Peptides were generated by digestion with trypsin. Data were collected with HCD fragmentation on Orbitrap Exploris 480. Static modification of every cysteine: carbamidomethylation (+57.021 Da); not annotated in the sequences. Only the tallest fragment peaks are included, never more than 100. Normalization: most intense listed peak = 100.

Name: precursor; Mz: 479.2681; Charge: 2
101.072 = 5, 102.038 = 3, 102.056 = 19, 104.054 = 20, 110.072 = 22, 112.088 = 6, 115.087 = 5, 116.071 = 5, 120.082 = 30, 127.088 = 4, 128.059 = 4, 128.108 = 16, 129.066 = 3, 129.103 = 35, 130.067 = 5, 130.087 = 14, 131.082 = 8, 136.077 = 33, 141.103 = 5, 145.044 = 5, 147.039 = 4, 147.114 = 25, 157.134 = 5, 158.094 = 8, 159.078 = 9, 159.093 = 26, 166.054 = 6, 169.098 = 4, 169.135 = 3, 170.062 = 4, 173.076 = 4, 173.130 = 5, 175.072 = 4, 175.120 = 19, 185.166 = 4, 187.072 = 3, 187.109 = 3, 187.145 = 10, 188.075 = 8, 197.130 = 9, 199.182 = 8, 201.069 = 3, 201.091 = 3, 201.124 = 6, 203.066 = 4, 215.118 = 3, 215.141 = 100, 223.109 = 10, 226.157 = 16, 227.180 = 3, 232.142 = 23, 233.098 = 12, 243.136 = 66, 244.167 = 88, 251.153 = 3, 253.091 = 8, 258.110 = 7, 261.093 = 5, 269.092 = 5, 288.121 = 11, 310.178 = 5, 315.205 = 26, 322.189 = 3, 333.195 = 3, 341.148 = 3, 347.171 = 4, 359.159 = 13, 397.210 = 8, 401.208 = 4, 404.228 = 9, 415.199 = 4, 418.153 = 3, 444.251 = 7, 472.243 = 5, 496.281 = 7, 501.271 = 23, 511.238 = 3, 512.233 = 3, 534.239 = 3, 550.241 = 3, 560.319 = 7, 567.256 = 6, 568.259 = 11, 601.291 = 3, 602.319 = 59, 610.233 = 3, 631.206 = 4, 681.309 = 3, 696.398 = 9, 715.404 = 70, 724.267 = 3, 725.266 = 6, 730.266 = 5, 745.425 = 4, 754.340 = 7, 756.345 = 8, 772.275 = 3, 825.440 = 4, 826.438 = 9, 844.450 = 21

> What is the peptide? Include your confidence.
  LEITGEAPK | confident

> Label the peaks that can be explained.
Imm-E (102.056), y1-H2O (129.103), y1-NH3 (130.087), TG-CO internal (131.082), AP-CO internal (141.103), y1 (147.114), TG internal (159.078), AP internal (169.098), GE internal (187.072), a2 (215.141), y2-H2O (226.157), b2 (243.136), y2 (244.167), GEA internal (258.110), TGE internal (288.121), y3 (315.205), TGEA internal (359.159), EITG internal (401.208), y4 (444.251), b5-H2O (496.281), y5 (501.271), y6 (602.319), y7 (715.404), y8-H2O (826.438), y8 (844.450)

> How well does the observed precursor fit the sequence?
With a calculated m/z of 479.2662, the error comes to +3.9 ppm.

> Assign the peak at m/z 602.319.
The annotation at m/z 602.319 is y6, which stands for the last 6 residues (TGEAPK), charge 1+.

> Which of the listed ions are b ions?
b2.